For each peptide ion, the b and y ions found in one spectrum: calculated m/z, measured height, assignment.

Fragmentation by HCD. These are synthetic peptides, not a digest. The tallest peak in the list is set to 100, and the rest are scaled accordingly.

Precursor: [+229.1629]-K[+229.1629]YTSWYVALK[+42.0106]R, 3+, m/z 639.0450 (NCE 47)
175.119 Th, 100 = y1; 294.218 Th, 22 = b1(2+); 345.224 Th, 15 = y2; 375.749 Th, 17 = b2(2+); 426.273 Th, 33 = b3(2+);
458.309 Th, 15 = y3; 469.789 Th, 66 = b4(2+); 529.346 Th, 37 = y4; 562.829 Th, 68 = b5(2+); 587.428 Th, 17 = b1;
628.414 Th, 27 = y5; 644.361 Th, 43 = b6(2+); 693.895 Th, 8 = b7(2+); 750.491 Th, 6 = b2; 791.477 Th, 26 = y6;
851.539 Th, 5 = b3; 938.571 Th, 11 = b4; 977.557 Th, 10 = y7; 1064.589 Th, 9 = y8; 1124.651 Th, 6 = b5;
1165.636 Th, 6 = y9; 1287.714 Th, 3 = b6; 1328.700 Th, 5 = y10

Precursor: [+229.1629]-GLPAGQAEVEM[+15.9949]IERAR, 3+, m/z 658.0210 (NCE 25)
175.119 Th, 45 = y1; 201.632 Th, 100 = y3(2+); 246.156 Th, 16 = y2; 396.213 Th, 60 = y6(2+); 400.276 Th, 76 = b2;
402.257 Th, 16 = y3; 510.269 Th, 59 = y8(2+); 568.366 Th, 37 = b4; 625.387 Th, 16 = b5; 753.446 Th, 39 = b6;
786.894 Th, 90 = y14(2+); 824.483 Th, 28 = b7; 863.953 Th, 38 = b14(2+); 899.472 Th, 76 = b15(2+); 953.525 Th, 66 = b8;
1181.636 Th, 35 = b10; 1570.798 Th, 41 = b13

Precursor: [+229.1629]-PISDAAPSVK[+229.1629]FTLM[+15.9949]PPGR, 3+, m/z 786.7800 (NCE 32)
175.119 Th, 29 = y1; 426.246 Th, 71 = y4; 440.307 Th, 29 = b2; 642.366 Th, 86 = b4; 712.929 Th, 43 = b10(2+);
784.440 Th, 71 = b6; 787.950 Th, 100 = y12(2+); 823.469 Th, 14 = y13(2+); 836.987 Th, 29 = b12(2+); 858.987 Th, 43 = y14(2+);
893.529 Th, 43 = b13(2+); 960.017 Th, 14 = y16(2+); 967.047 Th, 43 = b14(2+); 1092.611 Th, 14 = b17(2+)

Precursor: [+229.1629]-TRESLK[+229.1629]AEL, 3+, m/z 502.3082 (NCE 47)
132.102 Th, 87 = y1; 244.163 Th, 100 = b2(2+); 261.145 Th, 3 = y2; 308.684 Th, 33 = b3(2+); 331.218 Th, 51 = b1;
352.200 Th, 42 = b4(2+); 408.742 Th, 22 = b5(2+); 487.319 Th, 21 = b2; 509.803 Th, 33 = y7(2+); 587.371 Th, 12 = b6(2+);
587.853 Th, 9 = y8(2+); 616.362 Th, 15 = b3; 689.440 Th, 46 = y4; 703.394 Th, 18 = b4; 802.524 Th, 6 = y5;
816.478 Th, 90 = b5; 889.556 Th, 9 = y6; 1018.598 Th, 10 = y7

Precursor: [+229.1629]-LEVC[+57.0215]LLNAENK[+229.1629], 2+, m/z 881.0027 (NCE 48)
343.254 Th, 67 = b1; 376.276 Th, 18 = y1; 472.297 Th, 100 = b2; 490.319 Th, 14 = y2; 571.365 Th, 27 = b3;
619.361 Th, 4 = y3; 690.398 Th, 4 = y4; 731.396 Th, 29 = b4; 804.441 Th, 3 = y5; 844.480 Th, 9 = b5;
917.525 Th, 1 = y6; 957.564 Th, 4 = b6; 1071.607 Th, 2 = b7

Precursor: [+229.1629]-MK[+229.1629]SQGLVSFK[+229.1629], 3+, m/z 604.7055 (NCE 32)
359.738 Th, 8 = b2(2+); 361.211 Th, 7 = b1; 376.276 Th, 21 = y1; 403.254 Th, 8 = b3(2+); 411.768 Th, 2 = y5(2+);
467.283 Th, 32 = b4(2+); 495.794 Th, 43 = b5(2+); 504.308 Th, 2 = y7(2+); 523.344 Th, 21 = y2; 552.336 Th, 100 = b6(2+);
601.870 Th, 73 = b7(2+); 610.376 Th, 78 = y3; 645.386 Th, 27 = b8(2+); 709.445 Th, 40 = y4; 718.920 Th, 7 = b9(2+);
726.453 Th, 15 = y9(2+); 822.529 Th, 8 = y5; 879.550 Th, 19 = y6; 990.581 Th, 5 = b5; 1007.609 Th, 4 = y7;
1094.641 Th, 6 = y8; 1103.665 Th, 7 = b6; 1202.733 Th, 5 = b7; 1289.765 Th, 2 = b8

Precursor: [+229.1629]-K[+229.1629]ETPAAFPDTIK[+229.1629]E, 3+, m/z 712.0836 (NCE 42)
294.218 Th, 4 = b1(2+); 358.739 Th, 26 = b2(2+); 409.263 Th, 34 = b3(2+); 457.789 Th, 6 = b4(2+); 466.269 Th, 4 = y6(2+);
493.308 Th, 100 = b5(2+); 505.318 Th, 44 = y2; 528.826 Th, 49 = b6(2+); 587.428 Th, 10 = b1; 602.361 Th, 9 = b7(2+);
618.402 Th, 14 = y3; 708.400 Th, 4 = b9(2+); 716.471 Th, 14 = b2; 719.450 Th, 29 = y4; 817.518 Th, 11 = b3;
834.477 Th, 18 = y5; 914.571 Th, 1 = b4; 931.530 Th, 40 = y6; 985.608 Th, 14 = b5; 1056.645 Th, 15 = b6;
1078.598 Th, 5 = y7; 1149.635 Th, 2 = y8; 1203.714 Th, 4 = b7; 1317.725 Th, 2 = y10

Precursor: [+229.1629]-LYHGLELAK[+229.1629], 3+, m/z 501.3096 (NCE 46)
322.192 Th, 47 = b3(2+); 343.254 Th, 52 = b1; 350.703 Th, 31 = b4(2+); 376.276 Th, 23 = y1; 407.245 Th, 2 = b5(2+);
447.313 Th, 32 = y2; 471.766 Th, 1 = b6(2+); 506.318 Th, 100 = b2; 560.397 Th, 13 = y3; 643.377 Th, 6 = b3;
689.440 Th, 7 = y4; 700.398 Th, 9 = b4; 859.545 Th, 1 = y6

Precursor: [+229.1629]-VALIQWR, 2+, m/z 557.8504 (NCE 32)
175.119 Th, 100 = y1; 329.239 Th, 74 = b1; 361.198 Th, 14 = y2; 400.276 Th, 44 = b2; 489.257 Th, 11 = y3;
513.360 Th, 97 = b3; 602.341 Th, 14 = y4; 626.444 Th, 78 = b4; 715.425 Th, 16 = y5; 754.502 Th, 80 = b5;
786.462 Th, 64 = y6; 940.582 Th, 13 = b6

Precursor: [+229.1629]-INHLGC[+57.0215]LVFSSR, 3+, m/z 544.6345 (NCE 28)
175.119 Th, 13 = y1; 262.151 Th, 2 = y2; 297.682 Th, 65 = b3(2+); 343.254 Th, 4 = b1; 349.183 Th, 8 = y3;
354.224 Th, 17 = b4(2+); 382.734 Th, 22 = b5(2+); 434.721 Th, 2 = y7(2+); 457.297 Th, 38 = b2; 462.750 Th, 34 = b6(2+);
496.251 Th, 35 = y4; 519.292 Th, 16 = b7(2+); 568.826 Th, 7 = b8(2+); 594.356 Th, 69 = b3; 595.320 Th, 39 = y5;
642.360 Th, 1 = b9(2+); 645.325 Th, 1 = y11(2+); 707.440 Th, 4 = b4; 708.404 Th, 23 = y6; 764.462 Th, 3 = b5;
868.435 Th, 20 = y7; 924.492 Th, 2 = b6; 925.456 Th, 100 = y8; 1037.576 Th, 1 = b7; 1038.540 Th, 13 = y9